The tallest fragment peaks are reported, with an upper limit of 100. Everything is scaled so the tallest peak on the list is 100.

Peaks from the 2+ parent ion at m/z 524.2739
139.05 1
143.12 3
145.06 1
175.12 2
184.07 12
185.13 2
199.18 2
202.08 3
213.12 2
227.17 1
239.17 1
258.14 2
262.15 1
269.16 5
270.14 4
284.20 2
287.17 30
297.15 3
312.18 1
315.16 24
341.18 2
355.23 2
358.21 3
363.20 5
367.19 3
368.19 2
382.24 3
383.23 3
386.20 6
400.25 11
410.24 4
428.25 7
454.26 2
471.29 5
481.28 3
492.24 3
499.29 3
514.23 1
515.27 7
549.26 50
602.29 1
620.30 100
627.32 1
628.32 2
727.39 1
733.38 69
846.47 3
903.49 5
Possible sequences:
1. GSGLIAGETSR: 0.99
Modified residues: none
Precursor error: -2.3 ppm
Assigned peaks: b2 at 145.06, y1 at 175.12, b3-H2O at 184.07, int IA at 185.13, int LI-CO at 199.18, b3 at 202.08, int LI at 227.17, int SGL at 258.14, y2 at 262.15, int GLI at 284.20, a4 at 287.17, b4-H2O at 297.15, b4 at 315.16, int GLIA at 355.23, y3 at 363.20, y7++ at 367.19, a5 at 400.25, b5-H2O at 410.24, b5 at 428.25, a6 at 471.29, b6-H2O at 481.28, y4 at 492.24, b6 at 499.29, parent-H2O++ at 515.27, y5 at 549.26, y6-H2O at 602.29, y6 at 620.30, y7 at 733.38, y8 at 846.47, y9 at 903.49

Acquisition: The study's record names Yarrowia lipolytica and Rhodotorula toruloides. Conditions of this sample: strain: IFO0880; material: cells; method: label-free data-dependent acquisition, Orbitrap Fusion Lumos. Digestion enzyme: trypsin. Ion dissociation was performed by HCD.